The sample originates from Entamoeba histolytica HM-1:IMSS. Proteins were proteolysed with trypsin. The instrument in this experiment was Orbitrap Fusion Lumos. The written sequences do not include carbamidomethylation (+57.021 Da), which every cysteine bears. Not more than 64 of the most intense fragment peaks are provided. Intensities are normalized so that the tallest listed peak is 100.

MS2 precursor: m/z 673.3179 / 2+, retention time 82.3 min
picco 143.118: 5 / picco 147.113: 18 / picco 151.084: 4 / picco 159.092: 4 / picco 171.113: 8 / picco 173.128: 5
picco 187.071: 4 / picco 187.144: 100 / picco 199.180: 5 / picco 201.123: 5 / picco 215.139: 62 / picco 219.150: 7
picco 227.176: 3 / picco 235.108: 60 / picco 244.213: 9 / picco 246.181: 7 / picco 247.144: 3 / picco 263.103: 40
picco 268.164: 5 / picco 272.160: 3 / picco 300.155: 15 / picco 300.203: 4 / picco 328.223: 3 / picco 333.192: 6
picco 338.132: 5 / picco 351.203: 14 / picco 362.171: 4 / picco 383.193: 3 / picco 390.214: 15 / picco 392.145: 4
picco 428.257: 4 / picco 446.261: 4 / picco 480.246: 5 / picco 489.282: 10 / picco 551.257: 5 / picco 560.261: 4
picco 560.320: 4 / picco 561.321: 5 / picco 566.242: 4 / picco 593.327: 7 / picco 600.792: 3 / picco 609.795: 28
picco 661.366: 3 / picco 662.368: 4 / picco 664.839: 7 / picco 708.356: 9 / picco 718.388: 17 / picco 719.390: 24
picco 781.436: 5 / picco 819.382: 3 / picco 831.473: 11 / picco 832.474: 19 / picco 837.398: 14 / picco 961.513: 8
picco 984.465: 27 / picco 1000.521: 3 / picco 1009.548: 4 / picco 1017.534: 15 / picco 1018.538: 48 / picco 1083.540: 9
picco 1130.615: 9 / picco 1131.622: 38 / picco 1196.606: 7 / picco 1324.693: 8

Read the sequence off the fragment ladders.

With a charge of 2+, the precursor at m/z 673.3179 amounts to 1344.621 Da as a neutral molecule.

With water plus a proton (19.018) as the starting point, the y ladder from the C-terminus reads:
y1 147.113: +128.095 = K
y3 351.203: +204.090 = a gap, perhaps F + G
y4 480.246: +129.043 = E
y5 593.327: +113.081 = L/I
y6 708.356: +115.029 = D
y7 837.398: +129.042 = E
y8 984.465: +147.067 = F
y9 1083.540: +99.075 = V
Going from the last y ion to the whole peptide (MH+): 262.09 = a gap, perhaps D + F, or M + M

b fragments, read from the N-terminus, starting with one proton (1.007):
b2 263.103: +262.096 = a gap, perhaps D + F, or M + M
b3 362.171: +99.068 = V

What the steps support is (262.096 Da)VFEDLE(204.090 Da)K; they leave the rest open. Any L could be I.

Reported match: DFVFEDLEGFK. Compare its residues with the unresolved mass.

262.096 = DF (calculated 262.095)
204.090 = GF (calculated 204.090)
The whole peptide comes to 1344.624 Da, against 1344.621 measured.

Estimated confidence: almost certain
Fragment assignments:
235.108 a2
263.103 b2
984.465 y8
147.113 y1
300.155 internal-LEG
351.203 y3
837.398 y7
708.356 y6
1083.540 y9
593.327 y5
480.246 y4
362.171 b3
392.145 internal-FED
819.382 y7-18
Probable second peptide in the scan: TLLGELGTAVGWK (2+), giving b2 215.139, b3 328.223, y2 333.192, y3 390.214, y4 489.282, y5 560.320, y6 661.366, y7 718.388, y8 831.473, y10 1017.534, y11 1130.615